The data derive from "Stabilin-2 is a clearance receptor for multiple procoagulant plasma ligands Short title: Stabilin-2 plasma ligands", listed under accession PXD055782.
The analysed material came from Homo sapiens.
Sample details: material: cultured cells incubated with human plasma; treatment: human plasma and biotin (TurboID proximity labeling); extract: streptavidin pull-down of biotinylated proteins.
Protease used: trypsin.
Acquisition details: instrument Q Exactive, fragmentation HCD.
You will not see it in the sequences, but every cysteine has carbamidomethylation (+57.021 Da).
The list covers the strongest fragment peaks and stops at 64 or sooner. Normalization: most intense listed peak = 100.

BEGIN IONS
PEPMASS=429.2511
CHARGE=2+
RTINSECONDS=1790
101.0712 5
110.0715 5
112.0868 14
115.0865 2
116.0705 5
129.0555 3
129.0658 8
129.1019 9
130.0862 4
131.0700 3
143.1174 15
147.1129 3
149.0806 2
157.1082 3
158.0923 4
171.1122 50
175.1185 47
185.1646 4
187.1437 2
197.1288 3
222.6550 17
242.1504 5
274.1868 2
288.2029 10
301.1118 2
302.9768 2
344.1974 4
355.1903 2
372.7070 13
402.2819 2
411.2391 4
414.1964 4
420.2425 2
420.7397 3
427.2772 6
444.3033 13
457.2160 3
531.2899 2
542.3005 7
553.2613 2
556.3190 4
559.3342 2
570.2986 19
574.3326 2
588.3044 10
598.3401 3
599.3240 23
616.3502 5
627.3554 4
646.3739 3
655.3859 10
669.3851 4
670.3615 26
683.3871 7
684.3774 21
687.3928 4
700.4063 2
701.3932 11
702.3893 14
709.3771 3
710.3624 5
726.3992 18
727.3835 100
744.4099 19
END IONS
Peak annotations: 175.12 (y1 +R), 288.20 (y2 +L), 444.30 (y3 +R), 559.33 (y4 +D), 616.35 (y5 +G), 687.39 (y6 +A), 344.20 (y6^2), 744.41 (y7 +G), 372.71 (y7^2), 171.11 (b2 +IG), 242.15 (b3 +A), 414.20 (b5 +GD), 570.30 (b6 +R), 683.39 (b7 +L), 157.11 (y1-18), 158.09 (y1-17), 427.28 (y3-17), 542.30 (y4-17), 598.34 (y5-18), 599.32 (y5-17), 669.39 (y6-18), 670.36 (y6-17), 726.40 (y7-18), 727.38 (y7-17), 143.12 (a2), 655.39 (a7), 420.24 (prec-18^2), 420.74 (prec-17^2), 101.07 (int(GA-28)), 129.07 (int(GA)), 301.11 (int(GAGD)), 112.09 (Imm-R-17)
Candidate: IGAGDRLR
Reliability: 0.99
Modified residues: none
Intensity explained: 74%
Cleavages seen: 7 of 7
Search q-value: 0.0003
Species: Homo sapiens
Order taken from the database: none